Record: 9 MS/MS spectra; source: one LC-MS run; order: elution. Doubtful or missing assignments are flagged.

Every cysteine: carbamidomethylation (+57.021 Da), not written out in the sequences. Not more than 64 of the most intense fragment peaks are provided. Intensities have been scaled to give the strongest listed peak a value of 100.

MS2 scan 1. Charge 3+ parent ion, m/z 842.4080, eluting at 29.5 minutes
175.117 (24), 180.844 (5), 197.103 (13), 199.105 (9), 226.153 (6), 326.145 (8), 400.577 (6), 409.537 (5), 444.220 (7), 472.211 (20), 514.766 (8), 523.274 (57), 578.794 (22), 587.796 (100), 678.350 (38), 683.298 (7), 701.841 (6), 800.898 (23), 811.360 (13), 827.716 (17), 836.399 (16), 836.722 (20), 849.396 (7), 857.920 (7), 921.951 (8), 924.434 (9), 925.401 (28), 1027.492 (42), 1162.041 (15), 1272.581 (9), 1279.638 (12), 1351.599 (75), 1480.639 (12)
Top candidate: GRD[+14.0157]EPNQNPTLDEPNRPATSFR
Probability correct: 25%
Other possibilities: GR[+14.0157]DEPNQNPTLDEPNRPATSFR (prob. 5%); GRDE[+14.0157]PNQNPTLDEPNRPATSFR (prob. 5%)
Measured neutral mass: 2524.202 Da
Annotation for the first candidate:
175.117	y1+
678.350	y6+
523.274	y9++
587.796	y10++
701.841	y12++
800.898	y14++
857.920	y15++
921.951	y16++
1027.492	y18++
472.211	b4+
683.298	b6+
811.360	b7+
925.401	b8+
1351.599	b12+
1480.639	b13+
924.434	b16++
514.766	y9-NH3++
578.794	y10-H2O++
1272.581	y11-NH3+
849.396	y15-NH3++
197.103	b2-NH3+
326.145	b3-NH3+
836.399	p-H2O+++
836.722	p-NH3+++
199.105	internal PT

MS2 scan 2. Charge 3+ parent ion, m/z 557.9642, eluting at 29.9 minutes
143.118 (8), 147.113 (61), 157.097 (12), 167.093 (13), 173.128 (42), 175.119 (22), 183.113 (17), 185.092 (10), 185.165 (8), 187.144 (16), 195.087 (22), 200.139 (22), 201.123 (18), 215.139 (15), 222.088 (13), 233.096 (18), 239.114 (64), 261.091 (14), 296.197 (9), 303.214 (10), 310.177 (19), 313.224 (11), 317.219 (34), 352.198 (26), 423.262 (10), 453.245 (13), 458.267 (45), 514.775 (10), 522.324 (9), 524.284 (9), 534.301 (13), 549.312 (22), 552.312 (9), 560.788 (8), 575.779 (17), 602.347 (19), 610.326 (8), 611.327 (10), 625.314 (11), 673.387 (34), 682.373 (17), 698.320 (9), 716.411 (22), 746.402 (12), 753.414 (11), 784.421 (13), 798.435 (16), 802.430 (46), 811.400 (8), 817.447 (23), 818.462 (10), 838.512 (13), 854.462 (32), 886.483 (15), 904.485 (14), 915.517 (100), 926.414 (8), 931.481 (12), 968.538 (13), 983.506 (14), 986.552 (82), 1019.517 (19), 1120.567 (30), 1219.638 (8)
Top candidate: no reliable match
Measured neutral mass: 1670.871 Da

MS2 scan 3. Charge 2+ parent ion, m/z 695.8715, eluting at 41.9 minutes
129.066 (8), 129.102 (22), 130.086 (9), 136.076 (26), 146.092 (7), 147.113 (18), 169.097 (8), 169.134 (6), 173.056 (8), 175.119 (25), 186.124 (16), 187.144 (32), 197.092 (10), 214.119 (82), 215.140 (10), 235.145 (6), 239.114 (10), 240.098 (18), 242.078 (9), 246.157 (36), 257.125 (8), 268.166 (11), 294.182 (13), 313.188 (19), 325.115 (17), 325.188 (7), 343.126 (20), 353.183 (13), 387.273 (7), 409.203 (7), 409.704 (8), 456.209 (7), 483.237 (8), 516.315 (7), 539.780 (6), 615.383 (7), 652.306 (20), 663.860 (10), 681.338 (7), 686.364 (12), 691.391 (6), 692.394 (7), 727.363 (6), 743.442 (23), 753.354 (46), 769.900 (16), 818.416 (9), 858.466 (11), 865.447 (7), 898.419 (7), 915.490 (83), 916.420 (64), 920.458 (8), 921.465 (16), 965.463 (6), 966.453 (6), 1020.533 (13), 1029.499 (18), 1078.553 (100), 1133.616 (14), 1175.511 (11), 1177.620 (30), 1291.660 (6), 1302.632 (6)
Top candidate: QQLVDDHFLFK at M+1
Probability correct: 90%
Other possibilities: -
Mods: none
Chemical formula: C65H96N16O18
Measured neutral mass: 1389.728 Da (M+1 peak)
Annotation:
147.113	y1+
294.182	y2+
691.391	y5+
921.465	y7+
1020.533	y8+
1133.616	y9+
257.125	b2+
129.102	y1-H2O+
130.086	y1-NH3+
239.114	b2-H2O+
240.098	b2-NH3+
353.183	b3-NH3+
965.463	b8-H2O+
483.237	b8-H2O++
539.780	b9-H2O++
686.364	p-H2O++
692.394	y5+ isotope

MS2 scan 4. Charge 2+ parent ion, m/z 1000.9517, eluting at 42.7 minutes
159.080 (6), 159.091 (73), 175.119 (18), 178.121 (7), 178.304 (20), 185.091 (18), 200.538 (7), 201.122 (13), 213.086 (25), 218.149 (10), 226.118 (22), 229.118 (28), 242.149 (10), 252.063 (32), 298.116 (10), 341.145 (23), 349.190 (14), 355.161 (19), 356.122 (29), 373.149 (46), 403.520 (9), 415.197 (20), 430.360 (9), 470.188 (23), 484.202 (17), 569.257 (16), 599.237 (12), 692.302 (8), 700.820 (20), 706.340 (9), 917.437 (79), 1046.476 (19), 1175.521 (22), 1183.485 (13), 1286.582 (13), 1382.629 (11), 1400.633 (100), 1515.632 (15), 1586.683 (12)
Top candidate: no confident match
Measured neutral mass: 1999.889 Da

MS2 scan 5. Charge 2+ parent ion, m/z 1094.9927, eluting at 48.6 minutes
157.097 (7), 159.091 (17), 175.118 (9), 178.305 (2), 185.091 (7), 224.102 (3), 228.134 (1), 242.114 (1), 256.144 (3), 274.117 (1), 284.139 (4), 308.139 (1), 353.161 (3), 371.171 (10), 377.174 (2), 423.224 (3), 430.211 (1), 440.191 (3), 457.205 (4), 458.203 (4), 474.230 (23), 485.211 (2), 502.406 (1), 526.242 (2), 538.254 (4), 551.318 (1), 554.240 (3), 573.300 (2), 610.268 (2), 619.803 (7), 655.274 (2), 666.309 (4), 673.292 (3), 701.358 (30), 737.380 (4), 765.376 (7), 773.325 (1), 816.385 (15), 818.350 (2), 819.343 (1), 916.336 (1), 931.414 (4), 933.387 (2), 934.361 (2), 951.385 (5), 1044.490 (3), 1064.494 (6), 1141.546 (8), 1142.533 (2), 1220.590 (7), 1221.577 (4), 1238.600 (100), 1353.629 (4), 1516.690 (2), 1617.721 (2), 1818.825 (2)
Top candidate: no peptide assigned
Measured neutral mass: 2187.971 Da

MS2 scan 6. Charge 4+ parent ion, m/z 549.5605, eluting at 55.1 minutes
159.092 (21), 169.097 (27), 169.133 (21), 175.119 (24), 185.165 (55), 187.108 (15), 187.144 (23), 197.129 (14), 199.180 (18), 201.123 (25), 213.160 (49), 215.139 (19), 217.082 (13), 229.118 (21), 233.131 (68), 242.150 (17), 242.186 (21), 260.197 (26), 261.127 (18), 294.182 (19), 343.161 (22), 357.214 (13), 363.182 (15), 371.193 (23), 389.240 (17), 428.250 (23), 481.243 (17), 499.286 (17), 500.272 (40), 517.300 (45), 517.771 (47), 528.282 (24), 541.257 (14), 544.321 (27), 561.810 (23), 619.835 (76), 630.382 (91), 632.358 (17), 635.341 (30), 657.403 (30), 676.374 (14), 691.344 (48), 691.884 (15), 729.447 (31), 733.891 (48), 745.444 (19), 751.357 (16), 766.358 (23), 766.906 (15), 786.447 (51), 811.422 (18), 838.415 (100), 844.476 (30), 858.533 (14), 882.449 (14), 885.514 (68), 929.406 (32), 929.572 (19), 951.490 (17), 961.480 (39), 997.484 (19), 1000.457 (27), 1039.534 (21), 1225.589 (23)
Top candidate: unassigned
Measured neutral mass: 2194.213 Da

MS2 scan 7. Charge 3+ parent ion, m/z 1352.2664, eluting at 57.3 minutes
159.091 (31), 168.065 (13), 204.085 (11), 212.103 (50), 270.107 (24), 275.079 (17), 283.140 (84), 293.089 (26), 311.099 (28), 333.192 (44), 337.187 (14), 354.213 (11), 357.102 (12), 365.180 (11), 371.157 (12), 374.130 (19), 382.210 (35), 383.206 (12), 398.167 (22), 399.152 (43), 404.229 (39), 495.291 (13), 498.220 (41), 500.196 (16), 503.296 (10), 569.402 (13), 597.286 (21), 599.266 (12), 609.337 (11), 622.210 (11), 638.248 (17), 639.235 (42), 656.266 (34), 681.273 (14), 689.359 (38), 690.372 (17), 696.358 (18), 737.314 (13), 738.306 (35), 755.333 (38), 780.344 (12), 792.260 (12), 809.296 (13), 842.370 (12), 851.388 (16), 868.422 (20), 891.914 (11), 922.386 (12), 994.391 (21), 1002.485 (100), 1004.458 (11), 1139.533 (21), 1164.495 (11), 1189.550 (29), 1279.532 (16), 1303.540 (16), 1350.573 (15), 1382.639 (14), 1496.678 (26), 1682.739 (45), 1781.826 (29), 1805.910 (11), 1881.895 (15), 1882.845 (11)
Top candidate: NGSDPNAVINN[+0.9840]GM[+15.9949]DFEPGDEVVVWNENHPTNGDVAWK
Probability correct: 20%
Other possibilities: NGSDPNAVINNGM[+15.9949]DFEPGDEVVVWNENHPTN[+0.9840]GDVAWK (prob. 15%); NGSDPNAVINNGMDFEPGDEVVVWNENH[+15.9949]PTNGDVAWK at M+1 (prob. 5%)
Measured neutral mass: 4053.777 Da
Annotation for the first candidate:
333.192	y2+
404.229	y3+
503.296	y4+
374.130	b4+
656.266	b7+
755.333	b8+
868.422	b9+
357.102	b4-NH3+
638.248	b7-H2O+
639.235	b7-NH3+
737.314	b8-H2O+
738.306	b8-NH3+
851.388	b9-NH3+
270.107	internal PGD
283.140	internal PNA
382.210	internal PNAV
398.167	internal DPNA
399.152	internal EPGD
495.291	internal PNAVI
498.220	internal PGDEV
597.286	internal PGDEVV
609.337	internal PNAVIN
159.091	immonium W

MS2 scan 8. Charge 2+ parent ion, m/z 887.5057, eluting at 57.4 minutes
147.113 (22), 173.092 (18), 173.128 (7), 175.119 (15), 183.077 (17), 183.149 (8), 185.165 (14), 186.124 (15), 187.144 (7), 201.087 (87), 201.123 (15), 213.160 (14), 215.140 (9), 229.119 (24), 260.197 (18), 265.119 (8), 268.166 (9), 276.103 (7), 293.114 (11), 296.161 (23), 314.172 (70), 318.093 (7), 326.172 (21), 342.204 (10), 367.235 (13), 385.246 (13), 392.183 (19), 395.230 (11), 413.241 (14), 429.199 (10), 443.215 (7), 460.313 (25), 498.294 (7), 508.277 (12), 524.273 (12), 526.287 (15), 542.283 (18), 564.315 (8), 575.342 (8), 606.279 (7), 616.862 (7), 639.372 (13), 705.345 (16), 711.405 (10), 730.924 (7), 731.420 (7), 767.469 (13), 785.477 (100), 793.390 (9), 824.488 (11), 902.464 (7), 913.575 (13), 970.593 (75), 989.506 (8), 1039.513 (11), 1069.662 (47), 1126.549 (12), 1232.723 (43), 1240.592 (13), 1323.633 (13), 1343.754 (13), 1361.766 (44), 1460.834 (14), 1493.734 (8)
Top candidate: EALVEYVGKPLDSLLK
Probability correct: 99%
Other possibilities: -
Mods: none
Chemical formula: C82H136N18O25
Mass error: +2.5 ppm
Measured neutral mass: 1772.997 Da
Annotation:
147.113	y1+
260.197	y2+
460.313	y4+
575.342	y5+
785.477	y7+
913.575	y8+
970.593	y9+
1069.662	y10+
1232.723	y11+
616.862	y11++
1361.766	y12+
1460.834	y13+
730.924	y13++
201.087	b2+
314.172	b3+
413.241	b4+
542.283	b5+
705.345	b6+
767.469	y7-H2O+
1343.754	y12-H2O+
183.077	b2-H2O+
296.161	b3-H2O+
395.230	b4-H2O+
524.273	b5-H2O+
173.092	a2+
385.246	a4+
173.128	internal SL-CO
185.165	internal LV-CO
186.124	internal GK
201.123	internal SL
213.160	internal LV
229.119	internal VE
265.119	internal EY-CO
293.114	internal EY
326.172	internal PLD
342.204	internal LVE
392.183	internal VEY
526.287	internal PLDSL
639.372	internal PLDSLL
731.420	y13++ isotope

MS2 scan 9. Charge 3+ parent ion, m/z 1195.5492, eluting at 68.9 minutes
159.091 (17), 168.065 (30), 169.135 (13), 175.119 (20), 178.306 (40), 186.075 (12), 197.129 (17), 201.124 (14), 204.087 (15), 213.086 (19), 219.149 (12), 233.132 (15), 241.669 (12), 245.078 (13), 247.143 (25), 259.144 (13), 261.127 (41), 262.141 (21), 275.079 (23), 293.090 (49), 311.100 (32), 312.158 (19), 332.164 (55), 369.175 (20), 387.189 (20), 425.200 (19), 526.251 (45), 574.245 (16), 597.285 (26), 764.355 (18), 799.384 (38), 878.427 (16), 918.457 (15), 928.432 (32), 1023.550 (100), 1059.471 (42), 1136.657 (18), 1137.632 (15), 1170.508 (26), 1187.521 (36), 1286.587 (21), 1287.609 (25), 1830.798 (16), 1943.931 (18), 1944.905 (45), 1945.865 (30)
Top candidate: GIDTLEDVGCFGLTELGYGNNAVQMETTATYDK at M+2
Probability correct: 75%
Other possibilities: GIDTLEDVGCFGLTELGYGNN[+0.9840]AVQMETTATYDK at M+1 (prob. 5%); GIDTLEDVGCFGLTELGYGN[+0.9840]NAVQMETTATYDK at M+1 (prob. 5%)
Measured neutral mass: 3583.626 Da (M+2 peak)
Annotation for the first candidate:
262.141	y2+
425.200	y3+
526.251	y4+
597.285	y5+
799.384	y7+
928.432	y8+
1059.471	y9+
1187.521	y10+
1286.587	y11+
387.189	b4+
1170.508	y10-NH3+
369.175	b4-H2O+

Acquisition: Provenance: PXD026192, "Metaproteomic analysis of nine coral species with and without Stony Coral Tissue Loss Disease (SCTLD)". The sample: organism: Meandrina meandrites; material: coral nubbin (tissue with skeleton). Digestion of the proteins employed trypsin. Note that the instrument was Orbitrap Fusion Lumos.